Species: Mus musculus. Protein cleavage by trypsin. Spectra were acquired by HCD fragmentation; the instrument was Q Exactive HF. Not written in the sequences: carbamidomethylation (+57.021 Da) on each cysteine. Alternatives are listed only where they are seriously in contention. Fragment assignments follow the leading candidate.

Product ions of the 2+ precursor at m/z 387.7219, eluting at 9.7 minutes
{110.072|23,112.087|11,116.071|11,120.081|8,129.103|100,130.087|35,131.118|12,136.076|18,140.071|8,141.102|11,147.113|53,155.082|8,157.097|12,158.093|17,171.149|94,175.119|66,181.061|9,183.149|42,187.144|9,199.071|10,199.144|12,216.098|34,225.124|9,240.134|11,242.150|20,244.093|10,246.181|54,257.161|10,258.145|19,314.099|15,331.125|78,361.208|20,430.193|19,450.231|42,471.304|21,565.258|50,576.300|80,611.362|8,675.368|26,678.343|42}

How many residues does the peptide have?
7 residues.

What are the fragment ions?
129.103 is y1-H2O | 171.149 is a2 | 576.300 is y5 | 331.125 is int(SQD) | 246.181 is y2 | 147.113 is y1 | 130.087 is y1-NH3 | 675.368 is y6 | 361.208 is y3 | 430.193 is int(VSQD) | 199.144 is b2

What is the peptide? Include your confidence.
VVSQDVK
Reliability: 0.99

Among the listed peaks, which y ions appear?
y1, y2, y3, y5 and y6.